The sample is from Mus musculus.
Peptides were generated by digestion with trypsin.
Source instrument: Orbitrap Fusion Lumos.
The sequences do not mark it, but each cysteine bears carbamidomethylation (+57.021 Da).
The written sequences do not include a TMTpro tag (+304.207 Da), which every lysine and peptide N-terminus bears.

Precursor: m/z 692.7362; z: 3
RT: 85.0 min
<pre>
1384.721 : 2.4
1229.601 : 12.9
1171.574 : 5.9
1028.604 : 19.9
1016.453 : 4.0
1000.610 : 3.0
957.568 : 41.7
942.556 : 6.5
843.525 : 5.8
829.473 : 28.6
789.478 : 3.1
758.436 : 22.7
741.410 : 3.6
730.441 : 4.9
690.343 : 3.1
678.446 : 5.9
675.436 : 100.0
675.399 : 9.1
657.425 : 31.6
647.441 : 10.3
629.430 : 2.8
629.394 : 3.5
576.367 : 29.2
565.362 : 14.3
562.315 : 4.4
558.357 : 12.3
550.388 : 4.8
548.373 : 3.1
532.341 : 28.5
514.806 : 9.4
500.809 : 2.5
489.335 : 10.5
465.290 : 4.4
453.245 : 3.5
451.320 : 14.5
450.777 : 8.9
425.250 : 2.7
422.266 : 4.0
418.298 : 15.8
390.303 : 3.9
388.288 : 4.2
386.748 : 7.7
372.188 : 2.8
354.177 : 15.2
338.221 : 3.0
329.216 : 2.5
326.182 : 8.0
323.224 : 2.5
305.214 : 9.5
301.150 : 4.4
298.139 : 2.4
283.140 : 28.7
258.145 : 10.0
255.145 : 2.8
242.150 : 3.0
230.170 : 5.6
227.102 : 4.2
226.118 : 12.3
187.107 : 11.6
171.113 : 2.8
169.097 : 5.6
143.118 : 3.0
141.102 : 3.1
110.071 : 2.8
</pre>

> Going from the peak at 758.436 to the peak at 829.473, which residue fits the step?
The gap amounts to 71.037; the matching residue is alanine (A) at residue mass 71.037.

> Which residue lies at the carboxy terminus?
Lysine, K.

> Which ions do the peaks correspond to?
y1 +K	451.320
y2 +N	565.362
y3 +L	678.446
b1 +L	418.298
b2 +N	532.341
b3 +P	629.394
b4 +E	758.436
b5 +A	829.473
b6 +L	942.556
y4-NH3	789.478
b4-NH3	741.410
a1	390.303
a4	730.441
internal PEA	298.139
whole tag	305.214

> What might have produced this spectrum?
LNPEALQAEQLNK [0.99]

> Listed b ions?
b1, b2, b3, b4, b5 and b6.

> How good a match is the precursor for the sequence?
A theoretical m/z of 692.7363 puts the error at -0.2 ppm.

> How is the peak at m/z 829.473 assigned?
Identity of m/z 829.473: b5 - the first 5 residues (LNPEA), charge 1+.